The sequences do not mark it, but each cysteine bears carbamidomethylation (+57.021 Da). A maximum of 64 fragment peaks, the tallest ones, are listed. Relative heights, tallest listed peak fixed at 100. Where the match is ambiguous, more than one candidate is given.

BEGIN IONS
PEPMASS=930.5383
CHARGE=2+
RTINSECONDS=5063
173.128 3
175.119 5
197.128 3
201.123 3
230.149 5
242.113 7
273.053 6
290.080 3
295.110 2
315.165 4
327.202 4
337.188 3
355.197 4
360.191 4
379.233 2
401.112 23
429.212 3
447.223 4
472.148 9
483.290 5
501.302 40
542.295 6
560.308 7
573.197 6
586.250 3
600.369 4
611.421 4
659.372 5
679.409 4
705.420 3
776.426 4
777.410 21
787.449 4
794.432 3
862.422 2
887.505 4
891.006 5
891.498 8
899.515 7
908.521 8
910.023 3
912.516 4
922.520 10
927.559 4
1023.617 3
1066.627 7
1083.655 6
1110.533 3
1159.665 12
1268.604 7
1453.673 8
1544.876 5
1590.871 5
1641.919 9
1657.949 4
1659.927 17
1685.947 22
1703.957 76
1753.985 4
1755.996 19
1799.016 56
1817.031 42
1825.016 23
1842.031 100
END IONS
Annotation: 1685.95 (b15), 777.41 (b7), 1659.93 (y14), 1641.92 (y14-H2O), 1066.63 (y9-NH3), 1083.66 (y9), 175.12 (y1), 315.17 (b3), 611.42 (y5), 1657.95 (a15), 173.13 (a2), 201.12 (b2)
Best match: TVNLVLDNTTRPLILR and a sodium ion in place of a proton (+21.982 Da), position not fixed by the fragments
Probability correct: 0.40
Not ruled out: something unlisted (0.60)
Observed mass: 1859.062 Da

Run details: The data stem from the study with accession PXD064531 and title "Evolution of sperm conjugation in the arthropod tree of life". Sample conditions: organism: Cuerna striata; material: spermatostyles (pooled from several males); extract: SDS-PAGE gel slice, in-gel tryptic digest; fraction: gel slice 4. The digestion used trypsin. The mass spectrometer was Orbitrap Fusion Lumos.